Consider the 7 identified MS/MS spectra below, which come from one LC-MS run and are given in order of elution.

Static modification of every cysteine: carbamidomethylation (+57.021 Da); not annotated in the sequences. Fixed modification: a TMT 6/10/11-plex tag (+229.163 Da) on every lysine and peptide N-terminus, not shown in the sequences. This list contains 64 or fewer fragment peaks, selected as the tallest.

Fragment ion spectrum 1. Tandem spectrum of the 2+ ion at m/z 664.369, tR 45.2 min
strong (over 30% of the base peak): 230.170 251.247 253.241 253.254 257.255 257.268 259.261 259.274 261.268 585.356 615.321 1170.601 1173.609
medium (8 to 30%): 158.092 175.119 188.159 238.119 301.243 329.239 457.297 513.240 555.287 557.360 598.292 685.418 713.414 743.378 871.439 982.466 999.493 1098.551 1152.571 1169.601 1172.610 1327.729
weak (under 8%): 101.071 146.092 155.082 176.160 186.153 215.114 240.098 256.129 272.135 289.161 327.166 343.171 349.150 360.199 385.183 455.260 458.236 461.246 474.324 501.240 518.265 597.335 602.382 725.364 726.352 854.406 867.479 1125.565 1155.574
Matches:
#1 VQQQPGTAGGR 0.99
Formula: C52[13C]4H95N18[15N]O18; Explained intensity: 48%; Bonds covered: 9 of 10; Organism: Mytilus galloprovincialis; Residues whose order the peaks leave open: none
Marked peaks:
175.12 y1 +R
289.16 y3 +GG
360.20 y4 +A
461.25 y5 +T
518.27 y6 +G
615.32 y7 +P
743.38 y8 +Q
871.44 y9 +Q
999.49 y10 +Q
329.24 b1 +V
457.30 b2 +Q
585.36 b3 +Q
713.41 b4 +Q
158.09 y1-17
215.11 y2-17
272.14 y3-17
343.17 y4-17
501.24 y6-17
598.29 y7-17
725.36 y8-18
726.35 y8-17
854.41 y9-17
982.47 y10-17
301.24 a1
557.36 a3
685.42 a4
1327.73 prec
238.12 internal PGT-18
256.13 internal PGT
327.17 internal PGTA
385.18 internal QQQ
101.07 imm. Q
230.17 tag ion

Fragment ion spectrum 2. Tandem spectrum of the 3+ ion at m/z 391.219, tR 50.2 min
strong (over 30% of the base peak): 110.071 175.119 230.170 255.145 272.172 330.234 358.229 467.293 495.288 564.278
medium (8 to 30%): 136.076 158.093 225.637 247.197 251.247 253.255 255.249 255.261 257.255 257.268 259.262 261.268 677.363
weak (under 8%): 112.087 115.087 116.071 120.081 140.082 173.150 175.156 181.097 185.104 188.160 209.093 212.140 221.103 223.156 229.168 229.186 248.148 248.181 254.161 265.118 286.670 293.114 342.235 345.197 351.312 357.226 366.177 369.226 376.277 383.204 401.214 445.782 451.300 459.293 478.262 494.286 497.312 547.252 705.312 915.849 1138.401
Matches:
#1 QHIYEPR 0.99
Formula: C50[13C]4H83N14[15N]O14; Explained intensity: 75%; Bonds covered: 6 of 6; Organism: Mytilus galloprovincialis; Residues whose order the peaks leave open: none
Marked peaks:
175.12 y1 +R
272.17 y2 +P
401.21 y3 +E
564.28 y4 +Y
677.36 y5 +I
358.23 b1 +Q
495.29 b2 +H
248.15 b2^2
158.09 y1-17
254.16 y2-18
255.15 y2-17
383.20 y3-18
547.25 y4-17
478.26 b2-17
330.23 a1
467.29 a2
265.12 internal YE-28
293.11 internal YE
110.07 imm. H
112.09 imm. R-17
136.08 imm. Y
230.17 tag ion

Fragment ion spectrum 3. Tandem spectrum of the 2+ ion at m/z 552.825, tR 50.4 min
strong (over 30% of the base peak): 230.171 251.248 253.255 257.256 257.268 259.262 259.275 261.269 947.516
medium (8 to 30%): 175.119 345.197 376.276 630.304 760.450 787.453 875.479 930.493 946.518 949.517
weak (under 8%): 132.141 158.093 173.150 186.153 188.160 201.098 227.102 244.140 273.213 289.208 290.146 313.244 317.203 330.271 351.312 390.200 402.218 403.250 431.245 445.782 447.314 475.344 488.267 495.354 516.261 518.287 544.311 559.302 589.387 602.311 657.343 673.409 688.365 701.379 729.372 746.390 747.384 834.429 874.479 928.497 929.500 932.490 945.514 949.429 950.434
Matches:
#1 DGNGGVK 0.90
Formula: C41[13C]8H83N11[15N]2O15; Explained intensity: 18%; Bonds covered: 5 of 6; Organism: Mytilus galloprovincialis; Residues whose order the peaks leave open: none
Marked peaks:
376.28 y1 +K
475.34 y2 +V
589.39 y4 +GG
760.45 y6 +GN
345.20 b1 +D
402.22 b2 +G
516.26 b3 +N
630.30 b5 +GG
729.37 b6 +V
317.20 a1
488.27 a3
602.31 a5
701.38 a6
544.31 prec-17^2
230.17 tag ion

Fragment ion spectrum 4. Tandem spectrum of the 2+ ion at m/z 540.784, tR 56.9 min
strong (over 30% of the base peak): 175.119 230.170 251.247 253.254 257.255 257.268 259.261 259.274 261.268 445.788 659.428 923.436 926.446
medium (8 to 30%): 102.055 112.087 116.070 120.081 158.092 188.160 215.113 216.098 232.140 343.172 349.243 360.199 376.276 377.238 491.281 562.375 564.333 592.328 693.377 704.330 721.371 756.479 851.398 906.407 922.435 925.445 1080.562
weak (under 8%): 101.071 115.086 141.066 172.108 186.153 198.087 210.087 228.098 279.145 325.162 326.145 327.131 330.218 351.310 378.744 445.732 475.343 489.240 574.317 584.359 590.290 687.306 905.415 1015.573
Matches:
#1 FNTEQGR 0.99
Formula: C43[13C]4H74N13[15N]O15; Explained intensity: 30%; Bonds covered: 6 of 6; Residues whose order the peaks leave open: none
Marked peaks:
175.12 y1 +R
232.14 y2 +G
360.20 y3 +Q
489.24 y4 +E
590.29 y5 +T
704.33 y6 +N
377.24 b1 +F
491.28 b2 +N
592.33 b3 +T
721.37 b4 +E
158.09 y1-17
215.11 y2-17
343.17 y3-17
687.31 y6-17
574.32 b3-18
349.24 a1
564.33 a3
693.38 a4
1080.56 prec
101.07 imm. Q
102.06 imm. E
112.09 imm. R-17
120.08 imm. F
230.17 tag ion

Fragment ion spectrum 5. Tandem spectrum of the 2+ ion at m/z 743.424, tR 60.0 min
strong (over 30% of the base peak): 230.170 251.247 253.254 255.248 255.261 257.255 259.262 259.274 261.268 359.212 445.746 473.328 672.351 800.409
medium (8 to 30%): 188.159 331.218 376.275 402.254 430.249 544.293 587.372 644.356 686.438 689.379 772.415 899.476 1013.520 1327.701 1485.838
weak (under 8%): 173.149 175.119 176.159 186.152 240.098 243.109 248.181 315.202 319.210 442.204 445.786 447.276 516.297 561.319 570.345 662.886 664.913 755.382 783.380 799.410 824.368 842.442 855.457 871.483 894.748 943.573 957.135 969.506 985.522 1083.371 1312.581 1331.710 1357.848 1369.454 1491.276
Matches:
#1 EANQQVNPK 0.99
Formula: C58[13C]8H110N16[15N]2O20; Explained intensity: 41%; Bonds covered: 8 of 8; Residues whose order the peaks leave open: none
Marked peaks:
376.28 y1 +K
473.33 y2 +P
587.37 y3 +N
686.44 y4 +V
359.21 b1 +E
430.25 b2 +A
544.29 b3 +N
672.35 b4 +Q
800.41 b5 +Q
899.48 b6 +V
1013.52 b7 +N
570.35 y3-17
783.38 b5-17
331.22 a1
402.25 a2
516.30 a3
644.36 a4
772.42 a5
871.48 a6
985.52 a7
1485.84 prec
442.20 internal ANQQ
230.17 tag ion

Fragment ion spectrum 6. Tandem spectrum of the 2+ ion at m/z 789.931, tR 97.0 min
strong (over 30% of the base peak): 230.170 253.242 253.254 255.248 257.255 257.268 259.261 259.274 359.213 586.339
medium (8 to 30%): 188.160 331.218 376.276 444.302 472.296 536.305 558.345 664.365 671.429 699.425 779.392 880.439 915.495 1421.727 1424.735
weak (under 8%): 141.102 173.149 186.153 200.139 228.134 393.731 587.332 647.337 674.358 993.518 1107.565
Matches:
#1 ELNITDQCK 0.99
Formula: C61[13C]8H117N15[15N]2O22S; Explained intensity: 38%; Bonds covered: 8 of 8; Organism: Mytilus galloprovincialis; Residues whose order the peaks leave open: none
Marked peaks:
376.28 y1 +K
536.31 y2 +C
664.37 y3 +Q
779.39 y4 +D
880.44 y5 +T
993.52 y6 +I
1107.57 y7 +N
359.21 b1 +E
472.30 b2 +L
586.34 b3 +N
699.43 b4 +I
915.50 b6 +TD
647.34 y3-17
331.22 a1
444.30 a2
558.35 a3
671.43 a4
230.17 tag ion

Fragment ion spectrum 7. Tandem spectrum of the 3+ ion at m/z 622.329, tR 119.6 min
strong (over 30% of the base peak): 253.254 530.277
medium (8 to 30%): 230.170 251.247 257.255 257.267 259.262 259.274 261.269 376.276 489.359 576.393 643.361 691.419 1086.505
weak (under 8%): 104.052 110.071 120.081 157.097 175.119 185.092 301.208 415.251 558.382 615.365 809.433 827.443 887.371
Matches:
#1 ANDLPSMDTDSLK 0.99
Formula: C73[13C]8H135N17[15N]2O28S; Explained intensity: 55%; Bonds covered: 9 of 12; Organism: Mytilus galloprovincialis; Residues whose order the peaks leave open: P5-S6, M7-T9
Marked peaks:
376.28 y1 +K
489.36 y2 +L
576.39 y3 +S
691.42 y4 +D
301.21 b1 +A
415.25 b2 +N
530.28 b3 +D
643.36 b4 +L
827.44 b6 +PS
558.38 y3-18
809.43 b6-18
615.37 a4
157.10 internal PS-28
185.09 internal PS
104.05 imm. M
230.17 tag ion

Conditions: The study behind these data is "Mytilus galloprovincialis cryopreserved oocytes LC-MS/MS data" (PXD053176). Species sampled: Mytilus galloprovincialis. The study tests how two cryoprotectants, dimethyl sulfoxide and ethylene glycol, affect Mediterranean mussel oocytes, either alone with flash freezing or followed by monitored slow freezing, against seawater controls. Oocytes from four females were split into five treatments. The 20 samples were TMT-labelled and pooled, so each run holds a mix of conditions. The sample: material: oocytes; multiplexed conditions: seawater control, DMSO 1.5 M, ethylene glycol 1.5 M, each cryoprotectant with flash freezing or monitored slow freezing; fraction: 3. The digestion used trypsin. MS used: LTQ Orbitrap Elite.